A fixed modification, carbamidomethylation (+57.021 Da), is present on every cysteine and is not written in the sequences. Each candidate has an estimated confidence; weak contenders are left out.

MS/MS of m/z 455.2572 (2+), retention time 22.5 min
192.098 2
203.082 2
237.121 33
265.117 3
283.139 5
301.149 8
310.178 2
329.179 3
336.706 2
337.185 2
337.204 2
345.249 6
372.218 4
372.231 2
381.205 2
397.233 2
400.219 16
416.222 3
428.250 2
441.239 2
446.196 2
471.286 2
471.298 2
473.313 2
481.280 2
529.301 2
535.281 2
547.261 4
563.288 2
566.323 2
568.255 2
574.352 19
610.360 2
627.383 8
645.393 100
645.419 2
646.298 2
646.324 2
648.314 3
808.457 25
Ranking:
- TYATQVVK (prob. 99%)
Modified residues: none | Chemical formula: C41H68N10O13 | Monoisotopic mass: 908.4967 Da | Precursor error: +3.4 ppm | Bond coverage: 5 of 7 | Source protein: Serine hydroxymethyltransferase (glyA, A0ABY6HW69) | Taxon: Candidatus Lokiarchaeum | Order taken from the database: V6-K8
Marked peaks:
192.098 2 unassigned
203.082 2 unassigned
237.121 33 a2
265.117 3 b2
283.139 5 internal-ATQ-H2O
301.149 8 internal-ATQ
310.178 2 unassigned
329.179 3 internal-TQV
336.706 2 unassigned
337.185 2 unassigned
337.204 2 unassigned
345.249 6 y3
372.218 4 unassigned
372.231 2 unassigned
381.205 2 unassigned
397.233 2 unassigned
400.219 16 internal-ATQV
416.222 3 unassigned
428.250 2 internal-TQVV
441.239 2 unassigned
446.196 2 unassigned
471.286 2 unassigned
471.298 2 unassigned
473.313 2 y4
481.280 2 unassigned
529.301 2 unassigned
535.281 2 unassigned
547.261 4 b5-H2O
563.288 2 unassigned
566.323 2 unassigned
568.255 2 unassigned
574.352 19 y5
610.360 2 unassigned
627.383 8 y6-H2O
645.393 100 y6
645.419 2 unassigned
646.298 2 unassigned
646.324 2 b6-H2O
648.314 3 unassigned
808.457 25 y7

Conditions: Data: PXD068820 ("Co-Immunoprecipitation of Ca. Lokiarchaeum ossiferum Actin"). The specimen is from Candidatus Lokiarchaeum ossiferum. The study asks which proteins interact with the archaeal actin homologue (Lokiactin) in the Asgard archaeon Candidatus Lokiarchaeum ossiferum, as part of work on actin-dependent protrusion dynamics and crawling motility. Formaldehyde-crosslinked enrichment cultures were lysed, and Lokiactin complexes were immunoprecipitated with an anti-Lokiactin antibody, with IgG beads as the negative control, in replicate pull-downs. Experimental condition: material: formaldehyde-crosslinked cell lysate; treatment: anti-Lokiactin antibody pull-down; extract: immunoprecipitation, on-bead digest. The peptides result from digestion with trypsin. Note that the instrument was timsTOF HT.